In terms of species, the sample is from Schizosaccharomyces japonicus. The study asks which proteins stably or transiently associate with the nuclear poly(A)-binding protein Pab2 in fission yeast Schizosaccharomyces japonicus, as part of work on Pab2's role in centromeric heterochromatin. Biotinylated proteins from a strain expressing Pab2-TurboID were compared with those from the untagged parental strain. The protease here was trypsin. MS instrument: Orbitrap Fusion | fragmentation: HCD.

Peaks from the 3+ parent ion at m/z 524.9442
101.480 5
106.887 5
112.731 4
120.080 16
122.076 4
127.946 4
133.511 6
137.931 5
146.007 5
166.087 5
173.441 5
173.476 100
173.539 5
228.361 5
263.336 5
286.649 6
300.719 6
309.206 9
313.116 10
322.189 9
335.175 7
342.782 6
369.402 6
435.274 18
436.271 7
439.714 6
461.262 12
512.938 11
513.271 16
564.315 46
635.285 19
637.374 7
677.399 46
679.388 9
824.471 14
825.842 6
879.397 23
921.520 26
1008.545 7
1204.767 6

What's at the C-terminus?
Arginine, R.

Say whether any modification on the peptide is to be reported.
No, there is none to report.

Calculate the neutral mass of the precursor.
Take the m/z, subtract 1.00728, multiply what remains by 3, and you get 1571.811 Da.

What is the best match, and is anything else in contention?
QAVEHSPFLEIFR [confident, 99%]

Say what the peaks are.
322.19 -> y2 | 435.27 -> y3 | 564.32 -> y4 | 677.40 -> y5 | 824.47 -> y6 | 921.52 -> y7 | 461.26 -> y7^2 | 1008.55 -> y8 | 635.29 -> b6-NH3 | 879.40 -> b8-NH3 | 439.71 -> b8-H2O^2 | 120.08 -> imm F

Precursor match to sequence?
The calculated m/z is 524.9438, so the error is +0.7 ppm.

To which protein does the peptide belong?
Hsp90-like protein (hsp90, B6JYK3), residues 476 to 488.

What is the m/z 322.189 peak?
For m/z 322.189, the assignment is y2: the last 2 residues (FR), charge 1+.

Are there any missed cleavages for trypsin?
None were missed.